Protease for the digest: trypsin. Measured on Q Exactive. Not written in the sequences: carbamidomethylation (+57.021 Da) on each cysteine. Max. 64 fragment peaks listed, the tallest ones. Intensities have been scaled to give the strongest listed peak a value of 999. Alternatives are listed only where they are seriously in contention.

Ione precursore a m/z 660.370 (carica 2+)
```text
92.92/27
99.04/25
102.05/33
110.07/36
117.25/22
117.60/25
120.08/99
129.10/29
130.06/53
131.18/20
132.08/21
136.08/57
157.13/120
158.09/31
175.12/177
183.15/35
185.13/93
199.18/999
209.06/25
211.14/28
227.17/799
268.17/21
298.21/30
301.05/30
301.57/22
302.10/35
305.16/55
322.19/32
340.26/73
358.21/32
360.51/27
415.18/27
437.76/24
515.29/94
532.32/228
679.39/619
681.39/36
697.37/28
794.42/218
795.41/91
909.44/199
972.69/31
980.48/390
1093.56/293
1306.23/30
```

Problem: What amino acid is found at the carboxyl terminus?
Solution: R, that is, arginine.

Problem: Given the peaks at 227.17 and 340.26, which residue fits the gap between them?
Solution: Taking the difference yields 113.09, in agreement with leucine or isoleucine (L/I), residue mass 113.08.

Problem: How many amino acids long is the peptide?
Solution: Number of residues: 11.

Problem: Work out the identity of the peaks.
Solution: {"y1": 175.12, "y2": 322.19, "y4": 532.32, "y5": 679.39, "y6": 794.42, "y7": 909.44, "y8": 980.48, "y9": 1093.56, "b2": 227.17, "b3": 340.26, "y1-NH3": 158.09, "y2-NH3": 305.16, "y4-NH3": 515.29, "a2": 199.18, "internal IA-CO": 157.13, "internal PL-CO": 183.15, "internal IA": 185.13, "internal PL": 211.14, "internal LIA": 298.21, "internal ADD": 302.10, "internal FPL": 358.21, "internal IADD": 415.18, "imm. F": 120.08}

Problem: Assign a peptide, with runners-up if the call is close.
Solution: ILIADDFPLFR
Match confidence: very high
Runners-up: none

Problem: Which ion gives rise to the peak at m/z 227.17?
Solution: m/z 227.17 corresponds to b2, i.e. the first 2 residues (IL), charge 1+.

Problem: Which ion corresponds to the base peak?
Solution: The ion at m/z 199.18 is a2, corresponding to the first 2 residues (IL), charge 1+, minus CO.